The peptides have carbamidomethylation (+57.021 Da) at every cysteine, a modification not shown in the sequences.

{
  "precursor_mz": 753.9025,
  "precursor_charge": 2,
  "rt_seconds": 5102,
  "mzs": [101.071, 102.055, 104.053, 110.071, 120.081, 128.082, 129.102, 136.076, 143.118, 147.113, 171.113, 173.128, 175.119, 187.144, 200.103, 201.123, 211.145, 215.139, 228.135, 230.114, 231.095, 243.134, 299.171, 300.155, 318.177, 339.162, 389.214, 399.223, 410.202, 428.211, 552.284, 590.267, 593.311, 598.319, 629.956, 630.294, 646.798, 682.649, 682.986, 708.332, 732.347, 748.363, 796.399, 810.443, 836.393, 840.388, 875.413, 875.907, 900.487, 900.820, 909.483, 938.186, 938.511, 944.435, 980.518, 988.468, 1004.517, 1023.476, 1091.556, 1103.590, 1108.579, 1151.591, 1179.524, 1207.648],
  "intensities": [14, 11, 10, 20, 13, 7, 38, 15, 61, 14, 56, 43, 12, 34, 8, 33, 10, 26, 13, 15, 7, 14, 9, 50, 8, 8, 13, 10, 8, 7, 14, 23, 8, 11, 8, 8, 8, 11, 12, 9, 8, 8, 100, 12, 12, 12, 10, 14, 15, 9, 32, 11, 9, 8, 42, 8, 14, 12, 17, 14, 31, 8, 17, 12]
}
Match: GIEVQALPFYAGNK (99%)
Modifications: none | Molecular formula: C70H107N17O20 | Calculated monoisotopic mass: 1505.7878 Da | Intensity explained: 56% | Cleavages seen: 9 of 13 | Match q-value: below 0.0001
Explained peaks:
796.399: y7
143.118: a2
171.113: b2
300.155: b3
980.518: y9
129.102: y1-H2O
909.483: y8
1108.579: y10
215.139: IE-CO internal
1091.556: y10-NH3
136.076: Imm-Y
101.071: Imm-Q
147.113: y1
243.134: IE internal
120.081: Imm-F
389.214: y4
228.135: VQ internal
1207.648: y11
102.055: Imm-E
598.319: b6
211.145: LP internal
399.223: b4
299.171: VQA internal
318.177: y3
200.103: QA internal
428.211: EVQA internal

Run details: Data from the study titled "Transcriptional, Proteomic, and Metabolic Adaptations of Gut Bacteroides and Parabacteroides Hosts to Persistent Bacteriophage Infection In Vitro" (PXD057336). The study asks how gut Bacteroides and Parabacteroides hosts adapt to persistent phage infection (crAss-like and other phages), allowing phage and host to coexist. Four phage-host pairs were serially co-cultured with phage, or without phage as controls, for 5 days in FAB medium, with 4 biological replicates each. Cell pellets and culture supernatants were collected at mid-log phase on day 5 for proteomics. Proteins were proteolysed with trypsin. Data were collected with HCD fragmentation on Orbitrap Exploris 480.